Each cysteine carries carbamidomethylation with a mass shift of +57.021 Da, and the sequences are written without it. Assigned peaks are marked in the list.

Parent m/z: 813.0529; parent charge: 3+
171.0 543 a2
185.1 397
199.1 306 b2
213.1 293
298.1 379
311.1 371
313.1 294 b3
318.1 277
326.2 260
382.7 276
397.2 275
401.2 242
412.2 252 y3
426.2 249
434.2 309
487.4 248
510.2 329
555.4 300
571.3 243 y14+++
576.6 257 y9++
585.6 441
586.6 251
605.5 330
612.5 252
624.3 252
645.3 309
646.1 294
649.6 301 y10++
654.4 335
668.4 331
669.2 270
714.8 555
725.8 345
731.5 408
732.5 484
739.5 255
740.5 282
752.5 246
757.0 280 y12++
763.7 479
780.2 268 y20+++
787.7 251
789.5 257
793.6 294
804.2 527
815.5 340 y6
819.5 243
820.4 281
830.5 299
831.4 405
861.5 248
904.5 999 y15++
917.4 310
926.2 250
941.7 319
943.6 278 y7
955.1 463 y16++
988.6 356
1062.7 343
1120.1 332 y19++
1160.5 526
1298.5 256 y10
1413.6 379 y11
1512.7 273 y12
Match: VVNSETPVVVDFHAQWCGPCK[Label:13C(6)15N(2)], probability 99%
Mods: a heavy SILAC label on K21 | Formula: C101[13C]6H161N27[15N]2O32S2 | Calculated monoisotopic mass: 2436.1446 Da | Precursor error: -3.2 ppm | Explained intensity: 28% | Backbone bonds with an ion: 13 of 20 | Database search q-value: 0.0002 | Taxon: Homo sapiens | Precursor neutral mass: 2436.137 Da | Order not shown by the fragments: S4-E5, H13-A14, W16-G18, P19-K21

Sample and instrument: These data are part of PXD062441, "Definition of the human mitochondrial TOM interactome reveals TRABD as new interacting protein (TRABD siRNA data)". The sample analysed here came from Homo sapiens. The sample: strain: HEK293 Flp-In T-REx; material: whole cell lysate; medium: SILAC DMEM high glucose with 10% dialyzed FBS; time: 72 h after siRNA transfection; silac mix: TRABD siRNA versus non-targeting siRNA. Protease for the digest: trypsin. MS/MS on Orbitrap Ascend, fragmentation by HCD. Low-resolution MS/MS; allow 0.5 m/z on fragment masses.